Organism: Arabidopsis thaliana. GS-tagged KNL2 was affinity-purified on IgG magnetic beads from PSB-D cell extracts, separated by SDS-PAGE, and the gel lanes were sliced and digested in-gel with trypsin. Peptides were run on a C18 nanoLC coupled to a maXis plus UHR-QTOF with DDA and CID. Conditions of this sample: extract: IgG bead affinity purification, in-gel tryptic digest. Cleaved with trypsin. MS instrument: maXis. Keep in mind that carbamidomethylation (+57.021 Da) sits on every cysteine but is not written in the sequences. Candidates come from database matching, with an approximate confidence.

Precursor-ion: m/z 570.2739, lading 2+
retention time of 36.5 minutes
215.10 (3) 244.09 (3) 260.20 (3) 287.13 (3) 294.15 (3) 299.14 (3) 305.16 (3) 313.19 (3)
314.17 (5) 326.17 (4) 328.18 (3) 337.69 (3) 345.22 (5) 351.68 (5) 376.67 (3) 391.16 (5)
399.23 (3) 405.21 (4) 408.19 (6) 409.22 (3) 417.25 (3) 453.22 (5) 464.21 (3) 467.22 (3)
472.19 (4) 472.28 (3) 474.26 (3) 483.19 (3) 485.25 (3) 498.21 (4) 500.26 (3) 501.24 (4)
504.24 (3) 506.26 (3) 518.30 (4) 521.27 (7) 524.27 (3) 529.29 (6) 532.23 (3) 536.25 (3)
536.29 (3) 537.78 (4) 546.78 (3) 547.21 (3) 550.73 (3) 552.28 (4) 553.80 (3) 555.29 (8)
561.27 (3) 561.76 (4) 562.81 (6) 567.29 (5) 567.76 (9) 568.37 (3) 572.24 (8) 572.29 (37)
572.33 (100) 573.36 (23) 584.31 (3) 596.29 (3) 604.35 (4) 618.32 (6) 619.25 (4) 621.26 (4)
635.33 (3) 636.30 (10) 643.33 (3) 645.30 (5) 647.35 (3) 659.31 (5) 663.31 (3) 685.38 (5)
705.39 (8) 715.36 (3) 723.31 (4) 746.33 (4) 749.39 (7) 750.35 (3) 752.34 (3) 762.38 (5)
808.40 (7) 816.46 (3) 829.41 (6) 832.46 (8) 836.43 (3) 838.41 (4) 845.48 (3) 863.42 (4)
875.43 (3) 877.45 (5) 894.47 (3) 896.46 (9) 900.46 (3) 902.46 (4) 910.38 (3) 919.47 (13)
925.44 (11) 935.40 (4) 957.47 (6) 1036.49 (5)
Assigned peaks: y3 +M[Oxidation]NK = 408.19, y4 +I = 521.27, y5 +D = 636.30, y6 +I = 749.39, y7 +F = 896.46, b2 +NE = 244.09, b3 +F = 391.16, b4 +I = 504.24, y7-64 = 832.46, precursor-18^2 = 561.27, precursor-17^2 = 561.76
Suggested sequence: NEFIDIM[Oxidation]NK
Confidence in the match: good, 90%
Next best: none close
Modifications: oxidation on M7; Formula: C49H78N12O17S; Calculated monoisotopic mass: 1138.5329 Da; Explained intensity: 11%; Order not shown by the fragments: N1-E2, M7-K9